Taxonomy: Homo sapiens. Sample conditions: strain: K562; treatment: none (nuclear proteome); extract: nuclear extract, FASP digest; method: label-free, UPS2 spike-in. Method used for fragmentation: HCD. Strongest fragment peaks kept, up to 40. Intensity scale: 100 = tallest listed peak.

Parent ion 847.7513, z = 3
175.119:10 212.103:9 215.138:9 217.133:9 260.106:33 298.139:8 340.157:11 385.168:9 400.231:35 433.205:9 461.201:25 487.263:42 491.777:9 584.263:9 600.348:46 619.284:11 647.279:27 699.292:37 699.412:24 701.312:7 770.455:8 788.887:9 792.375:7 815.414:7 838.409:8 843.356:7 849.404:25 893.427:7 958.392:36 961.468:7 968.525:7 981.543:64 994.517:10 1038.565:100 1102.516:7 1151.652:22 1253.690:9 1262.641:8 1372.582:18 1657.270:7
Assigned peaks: y1+ = 175.119 | y3+ = 400.231 | y4+ = 487.263 | y5+ = 600.348 | y6+ = 699.412 | y7+ = 770.455 | y9+ = 981.543 | y10+ = 1038.565 | y11+ = 1151.652 | b2+ = 260.106 | b8+ = 843.356 | b9+ = 958.392 | b13-H2O+ = 1372.582 | internal PN = 212.103 | internal TL = 215.138 | internal PFST = 433.205 | internal PSAEAQ = 584.263
Candidate sequences:
  VC[Carbamidomethyl]PSAEAQDPFSTLGPNAVLSPQR, high, 99%
Modifications: carbamidomethylation on C2; Molecular formula: C109H173N31O37S; Calculated mass: 2540.2329 Da; Intensity explained: 64%; Taxon: Homo sapiens; Measured neutral mass: 2540.232 Da